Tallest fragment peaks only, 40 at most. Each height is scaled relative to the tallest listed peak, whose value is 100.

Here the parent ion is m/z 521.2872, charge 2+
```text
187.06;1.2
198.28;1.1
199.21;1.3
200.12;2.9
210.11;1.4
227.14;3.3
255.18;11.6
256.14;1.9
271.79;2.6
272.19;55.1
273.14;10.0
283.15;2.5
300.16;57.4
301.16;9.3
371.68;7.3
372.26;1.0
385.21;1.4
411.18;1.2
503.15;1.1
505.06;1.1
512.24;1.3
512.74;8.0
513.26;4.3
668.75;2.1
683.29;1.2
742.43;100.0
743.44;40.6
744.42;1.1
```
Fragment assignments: 272.19 = a2; 283.15 = b2-NH3; 300.16 = b2; 371.68 = y6^2; 513.26 = y4-NH3; 742.43 = y6; 743.44 = y6 13C
First choice: WIPDLIER
Estimated confidence: strong, 85%
Calculated mass: 1040.5655 Da | Precursor mass error: -5.4 ppm | Source protein: Uncharacterized protein (AB1Y20_001598, A0AB34K876) | Location: 3414-3421 | Species: Prymnesium parvum | Measured neutral mass: 1040.560 Da | Order not shown by the fragments: W1-I2, P3-R8

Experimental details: The sample under study is from Prymnesium parvum. The sample: strain: 12B1; material: lyophilized cell pellet; extract: tryptic peptides (urea/SDS lysate). Peptides were generated by digestion with trypsin. Measured on Orbitrap Fusion (CID). Fragment masses are of low resolution, good to about 0.5 m/z.